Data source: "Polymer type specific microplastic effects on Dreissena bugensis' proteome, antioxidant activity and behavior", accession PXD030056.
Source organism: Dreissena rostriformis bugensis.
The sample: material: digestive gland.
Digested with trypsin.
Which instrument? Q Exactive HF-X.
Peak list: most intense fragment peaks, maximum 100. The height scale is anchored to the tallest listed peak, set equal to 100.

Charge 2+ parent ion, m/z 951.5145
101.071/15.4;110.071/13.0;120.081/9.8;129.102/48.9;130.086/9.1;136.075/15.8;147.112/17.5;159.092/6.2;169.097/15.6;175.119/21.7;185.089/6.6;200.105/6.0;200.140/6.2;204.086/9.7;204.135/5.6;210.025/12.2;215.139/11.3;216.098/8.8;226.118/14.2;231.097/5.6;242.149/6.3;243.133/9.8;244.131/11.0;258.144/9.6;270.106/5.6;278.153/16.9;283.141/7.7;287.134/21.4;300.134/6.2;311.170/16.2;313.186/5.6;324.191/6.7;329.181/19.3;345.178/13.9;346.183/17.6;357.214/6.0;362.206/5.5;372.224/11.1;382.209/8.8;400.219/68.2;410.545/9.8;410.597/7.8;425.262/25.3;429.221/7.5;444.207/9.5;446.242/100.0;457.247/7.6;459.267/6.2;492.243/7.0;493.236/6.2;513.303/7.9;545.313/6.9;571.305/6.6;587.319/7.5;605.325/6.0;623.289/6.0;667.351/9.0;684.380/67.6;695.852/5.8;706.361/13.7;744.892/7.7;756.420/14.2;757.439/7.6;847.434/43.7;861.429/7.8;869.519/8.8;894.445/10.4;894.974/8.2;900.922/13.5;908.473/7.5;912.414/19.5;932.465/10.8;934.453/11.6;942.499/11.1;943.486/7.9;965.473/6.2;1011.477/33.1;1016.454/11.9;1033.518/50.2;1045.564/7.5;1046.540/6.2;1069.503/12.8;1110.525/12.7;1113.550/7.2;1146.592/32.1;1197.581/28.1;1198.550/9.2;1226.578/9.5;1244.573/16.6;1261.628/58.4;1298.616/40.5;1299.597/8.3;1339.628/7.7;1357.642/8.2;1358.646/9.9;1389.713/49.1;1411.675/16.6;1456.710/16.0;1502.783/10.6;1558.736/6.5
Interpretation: ISQAIKDLWYPQIGNR
Match confidence: almost certain, 99%
Mods: none; Calculated monoisotopic mass: 1901.0159 Da; Mass error: -0.8 ppm; Explained intensity: 41%; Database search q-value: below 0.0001; Order not fixed by the main ion series: S2-Q3, G14-N15
Interpreted peaks: 101.071 (immonium Q), 136.075 (immonium Y), 159.092 (immonium W), 175.119 (y(1)), 287.134 (internal-SQA), 311.170 (b(3)-H2O), 313.186 (internal-QAI), 329.181 (b(3)), 346.183 (y(3)), 357.214 (internal-IKD), 372.224 (a(4)), 382.209 (b(4)-H2O), 400.219 (b(4)), 459.267 (y(4)), 513.303 (b(5)), 587.319 (y(5)), 667.351 (y(6)-NH3), 684.380 (y(6)), 756.420 (b(7)), 847.434 (y(7)), 869.519 (b(8)), 894.974 (y(15)^2), 942.499 (prec-H2O^2), 1033.518 (y(8)), 1146.592 (y(9)), 1261.628 (y(10)), 1389.713 (y(11)), 1502.783 (y(12))
Probably co-isolated: DKTFLTWVNEEDHLR (2+, m/z 951.97): 244.131 (b(2)), 345.178 (b(3)), 425.262 (y(3)), 492.243 (b(4)), 605.325 (b(5)), 912.414 (y(7)), 1011.477 (y(8)), 1298.616 (y(10))